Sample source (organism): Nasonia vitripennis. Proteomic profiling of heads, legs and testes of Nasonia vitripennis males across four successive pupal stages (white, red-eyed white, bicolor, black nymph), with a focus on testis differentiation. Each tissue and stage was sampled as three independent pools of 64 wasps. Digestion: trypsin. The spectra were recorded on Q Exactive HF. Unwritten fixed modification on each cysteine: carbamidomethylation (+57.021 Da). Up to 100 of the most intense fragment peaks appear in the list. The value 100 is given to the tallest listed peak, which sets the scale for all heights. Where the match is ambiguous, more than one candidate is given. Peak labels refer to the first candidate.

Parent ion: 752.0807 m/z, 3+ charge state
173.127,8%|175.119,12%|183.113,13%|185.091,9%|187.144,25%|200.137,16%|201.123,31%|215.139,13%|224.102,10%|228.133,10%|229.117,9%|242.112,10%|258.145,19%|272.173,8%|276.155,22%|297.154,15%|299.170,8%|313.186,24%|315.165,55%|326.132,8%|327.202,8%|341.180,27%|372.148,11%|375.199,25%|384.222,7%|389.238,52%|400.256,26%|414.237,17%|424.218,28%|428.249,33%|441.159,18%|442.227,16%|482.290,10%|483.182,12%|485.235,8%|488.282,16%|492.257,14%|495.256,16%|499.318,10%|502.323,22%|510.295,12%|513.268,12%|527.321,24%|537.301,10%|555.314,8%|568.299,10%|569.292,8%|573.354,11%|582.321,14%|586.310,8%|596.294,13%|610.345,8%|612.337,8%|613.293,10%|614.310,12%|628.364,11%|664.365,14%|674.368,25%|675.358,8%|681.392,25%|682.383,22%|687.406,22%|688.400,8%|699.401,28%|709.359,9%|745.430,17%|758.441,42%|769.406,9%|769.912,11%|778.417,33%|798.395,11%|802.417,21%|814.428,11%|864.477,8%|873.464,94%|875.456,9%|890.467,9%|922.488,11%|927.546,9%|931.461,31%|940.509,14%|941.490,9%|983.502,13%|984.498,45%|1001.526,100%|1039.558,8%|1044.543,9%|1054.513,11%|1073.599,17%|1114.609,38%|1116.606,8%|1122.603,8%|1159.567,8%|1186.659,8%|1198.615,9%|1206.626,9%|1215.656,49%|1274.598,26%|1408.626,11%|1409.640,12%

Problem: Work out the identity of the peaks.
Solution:
173.127 → a2
183.113 → b2-H2O
185.091 → internal PS
187.144 → internal TL-CO
200.137 → internal NL-CO
201.123 → b2
215.139 → internal TL
224.102 → internal PSG-H2O
228.133 → internal NL
242.112 → internal PSG
258.145 → y2-H2O
276.155 → y2
297.154 → b3-H2O
299.170 → internal NAI
315.165 → b3
327.202 → internal NLV
341.180 → internal PSGV
372.148 → internal DANA
389.238 → y3
400.256 → a4
414.237 → internal SNLV
428.249 → b4
442.227 → internal PSGVT
492.257 → y9-H2O++
502.323 → y4
510.295 → b5-NH3
527.321 → b5
555.314 → internal PSGVTL
573.354 → y5
628.364 → b6
681.392 → b7-H2O
682.383 → b7-NH3
687.406 → y6
699.401 → b7
758.441 → y7
769.406 → y15-H2O++
769.912 → y15-NH3++
778.417 → y15++
873.464 → y8
922.488 → b10-H2O
940.509 → b10
984.498 → y9-NH3
1001.526 → y9
1114.609 → y10
1122.603 → b12-H2O
1215.656 → y11

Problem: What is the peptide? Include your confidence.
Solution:
- LSNLVTAPSGVTLQDANAILEK - 99%